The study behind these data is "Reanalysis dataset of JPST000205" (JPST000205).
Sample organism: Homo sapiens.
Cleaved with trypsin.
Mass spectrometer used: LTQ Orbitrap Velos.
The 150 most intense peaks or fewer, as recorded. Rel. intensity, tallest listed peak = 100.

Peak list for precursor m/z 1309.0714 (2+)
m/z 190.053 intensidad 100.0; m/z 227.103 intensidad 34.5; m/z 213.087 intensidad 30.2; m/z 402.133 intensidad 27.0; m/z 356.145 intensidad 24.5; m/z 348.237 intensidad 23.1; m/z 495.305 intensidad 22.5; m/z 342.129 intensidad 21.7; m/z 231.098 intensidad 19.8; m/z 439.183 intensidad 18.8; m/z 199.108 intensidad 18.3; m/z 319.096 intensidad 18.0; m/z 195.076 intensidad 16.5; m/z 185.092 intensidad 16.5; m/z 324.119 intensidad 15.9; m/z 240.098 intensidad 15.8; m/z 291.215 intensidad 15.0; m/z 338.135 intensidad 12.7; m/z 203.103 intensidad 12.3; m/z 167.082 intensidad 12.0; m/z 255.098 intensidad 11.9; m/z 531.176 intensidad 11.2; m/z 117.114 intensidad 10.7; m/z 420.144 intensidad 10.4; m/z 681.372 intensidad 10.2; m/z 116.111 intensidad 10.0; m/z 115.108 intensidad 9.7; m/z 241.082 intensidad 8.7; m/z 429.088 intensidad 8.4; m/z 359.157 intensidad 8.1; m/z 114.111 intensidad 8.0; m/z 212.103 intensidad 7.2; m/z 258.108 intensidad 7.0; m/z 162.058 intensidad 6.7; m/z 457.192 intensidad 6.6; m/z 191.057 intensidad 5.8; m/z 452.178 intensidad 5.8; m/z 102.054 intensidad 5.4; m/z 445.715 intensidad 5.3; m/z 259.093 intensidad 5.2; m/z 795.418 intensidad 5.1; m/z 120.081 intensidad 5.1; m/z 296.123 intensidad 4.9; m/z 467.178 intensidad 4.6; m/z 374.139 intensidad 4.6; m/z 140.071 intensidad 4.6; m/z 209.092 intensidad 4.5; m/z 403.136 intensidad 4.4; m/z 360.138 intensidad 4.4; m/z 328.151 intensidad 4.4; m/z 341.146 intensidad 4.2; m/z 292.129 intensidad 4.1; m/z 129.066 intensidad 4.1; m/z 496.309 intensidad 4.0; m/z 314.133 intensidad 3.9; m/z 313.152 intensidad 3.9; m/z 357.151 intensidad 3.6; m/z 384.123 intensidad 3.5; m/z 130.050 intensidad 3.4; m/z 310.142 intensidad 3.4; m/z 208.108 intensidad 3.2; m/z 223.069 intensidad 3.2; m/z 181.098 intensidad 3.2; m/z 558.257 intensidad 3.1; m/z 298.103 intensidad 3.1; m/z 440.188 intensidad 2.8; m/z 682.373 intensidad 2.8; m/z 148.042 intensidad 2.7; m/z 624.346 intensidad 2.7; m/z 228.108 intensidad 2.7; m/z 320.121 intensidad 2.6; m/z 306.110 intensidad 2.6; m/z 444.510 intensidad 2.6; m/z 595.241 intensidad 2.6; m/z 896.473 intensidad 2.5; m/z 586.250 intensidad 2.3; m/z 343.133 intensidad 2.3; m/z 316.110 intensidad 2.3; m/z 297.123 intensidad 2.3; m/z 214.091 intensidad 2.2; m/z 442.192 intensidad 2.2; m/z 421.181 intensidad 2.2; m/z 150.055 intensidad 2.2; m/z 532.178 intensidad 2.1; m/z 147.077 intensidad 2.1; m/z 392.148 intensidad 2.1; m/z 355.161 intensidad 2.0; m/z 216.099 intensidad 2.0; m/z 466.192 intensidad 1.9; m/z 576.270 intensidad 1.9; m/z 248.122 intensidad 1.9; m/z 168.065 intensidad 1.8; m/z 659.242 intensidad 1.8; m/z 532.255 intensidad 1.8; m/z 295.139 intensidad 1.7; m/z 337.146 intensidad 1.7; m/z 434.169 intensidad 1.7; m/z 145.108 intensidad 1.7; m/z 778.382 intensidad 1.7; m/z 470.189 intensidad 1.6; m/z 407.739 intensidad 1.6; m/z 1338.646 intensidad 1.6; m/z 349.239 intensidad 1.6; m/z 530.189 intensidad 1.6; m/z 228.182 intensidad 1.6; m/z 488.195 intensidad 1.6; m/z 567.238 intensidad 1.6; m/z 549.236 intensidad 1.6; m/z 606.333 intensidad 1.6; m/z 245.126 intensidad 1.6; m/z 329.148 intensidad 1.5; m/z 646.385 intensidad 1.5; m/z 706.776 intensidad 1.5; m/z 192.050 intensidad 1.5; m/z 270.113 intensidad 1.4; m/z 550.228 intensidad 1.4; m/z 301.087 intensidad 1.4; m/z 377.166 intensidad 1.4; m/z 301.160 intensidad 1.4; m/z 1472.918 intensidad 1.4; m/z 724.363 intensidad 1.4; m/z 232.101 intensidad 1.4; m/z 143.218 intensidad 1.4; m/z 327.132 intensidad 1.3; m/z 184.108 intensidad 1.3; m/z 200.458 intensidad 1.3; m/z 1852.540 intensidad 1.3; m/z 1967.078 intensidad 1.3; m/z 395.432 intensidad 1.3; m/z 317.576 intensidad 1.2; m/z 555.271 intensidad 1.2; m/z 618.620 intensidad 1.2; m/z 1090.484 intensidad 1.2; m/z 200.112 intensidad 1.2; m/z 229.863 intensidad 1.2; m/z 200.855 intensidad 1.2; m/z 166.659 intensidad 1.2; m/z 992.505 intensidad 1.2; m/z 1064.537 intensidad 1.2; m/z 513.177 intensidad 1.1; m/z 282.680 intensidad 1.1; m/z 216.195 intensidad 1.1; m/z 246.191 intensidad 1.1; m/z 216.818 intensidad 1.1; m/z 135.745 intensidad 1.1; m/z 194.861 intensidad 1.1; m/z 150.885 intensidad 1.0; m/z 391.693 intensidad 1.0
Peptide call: (ac)-M(ox)ETEQPEETFPNTETNGEFGK(itraq4)
Assignment confidence: very high
Molecular formula: C108[13C]3H165N26[15N]O44S; Calculated monoisotopic mass: 2616.1295 Da; Bond coverage: 9 of 20; Taxon: Homo sapiens
Fragment assignments: 190.053 (b1); 402.133 (b3-18); 356.145 (b3-64); 348.237 (y2); 495.305 (y3); 342.129 (internal-ETE-18); 319.096 (b2); 291.215 (y1); 255.098 (b2-64); 531.176 (b4-18); 117.114 (tag reporter); 420.144 (b3); 681.372 (y5); 116.111 (tag reporter); 115.108 (tag reporter); 359.157 (internal-TEQ); 114.111 (tag reporter); 162.058 (a1); 457.192 (internal-PEET); 191.057 (b1 M+1); 102.054 (imm E); 795.418 (y6); 120.081 (imm F); 403.136 (b3-18 M+1); 360.138 (internal-ETE); 341.146 (internal-TEQ-18); 496.309 (y3 M+1); 313.152 (internal-PNT); 357.151 (b3-64 M+1); 682.373 (y5 M+1); 624.346 (y4); 343.133 (internal-ETE-18 M+1); 442.192 (internal-PNTE); 532.178 (b4-18 M+1); 392.148 (a3); 355.161 (internal-EQP); 295.139 (internal-PNT-18); 145.108 (whole tag); 778.382 (y6-17); 349.239 (y2 M+1); 488.195 (internal-ETEQ); 606.333 (y4-18); 301.087 (b2-18)